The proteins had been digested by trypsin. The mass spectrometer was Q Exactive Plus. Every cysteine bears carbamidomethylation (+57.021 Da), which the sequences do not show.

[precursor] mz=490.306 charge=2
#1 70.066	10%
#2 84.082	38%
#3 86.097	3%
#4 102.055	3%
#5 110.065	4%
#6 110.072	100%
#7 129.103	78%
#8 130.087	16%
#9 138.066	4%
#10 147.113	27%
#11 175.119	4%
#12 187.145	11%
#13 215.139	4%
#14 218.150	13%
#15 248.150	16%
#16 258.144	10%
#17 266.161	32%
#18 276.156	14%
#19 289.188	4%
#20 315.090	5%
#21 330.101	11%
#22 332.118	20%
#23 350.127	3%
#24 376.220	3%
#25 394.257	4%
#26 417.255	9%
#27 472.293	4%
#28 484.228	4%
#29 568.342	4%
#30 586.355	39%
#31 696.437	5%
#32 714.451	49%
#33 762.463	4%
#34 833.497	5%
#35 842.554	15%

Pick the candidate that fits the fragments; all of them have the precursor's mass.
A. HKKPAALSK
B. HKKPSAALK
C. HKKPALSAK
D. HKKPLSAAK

(D)
Per candidate, the matched b and y ions number 8 for A, 8 for B, 10 for C and 12 for D.

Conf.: high
Assigned peaks:
70.066  Imm-P
84.082  Imm-K-NH3
86.097  Imm-L/I
110.072  Imm-H
129.103  y1-H2O+
130.087  y1-NH3+
147.113  y1+
218.150  y2+
248.150  b2-H2O+
266.161  b2+
289.188  y3+
376.220  y4+
394.257  b3+
417.255  b8++
568.342  y6-H2O+
586.355  y6+
696.437  y7-H2O+
714.451  y7+
762.463  b7+
833.497  b8+
842.554  y8+